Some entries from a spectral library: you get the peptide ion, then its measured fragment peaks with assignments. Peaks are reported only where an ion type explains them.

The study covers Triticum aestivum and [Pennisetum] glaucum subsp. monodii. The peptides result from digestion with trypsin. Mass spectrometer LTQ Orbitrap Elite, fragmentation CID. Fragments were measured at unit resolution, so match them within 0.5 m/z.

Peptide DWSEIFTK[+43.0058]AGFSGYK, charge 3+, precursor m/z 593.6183
274.26	134	a2
284.09	110	b2-H2O
302.35	264	b2
367.23	71	y3
450.97	115	y8++
454.21	126	y4
501.55	458	y9++
517.13	343	b8-H2O++
526.00	256	b8++
561.43	181	b9++
565.89	109	y10-H2O++
601.47	165	y5
622.50	82	y11-H2O++
631.62	422	y11++
658.43	999	y6
659.37	272	y6 isotope
729.46	894	y7
739.74	637	y13++
778.47	164	b6
779.58	67	b6 isotope
879.53	63	b7
900.63	72	y8
Probability: 0.90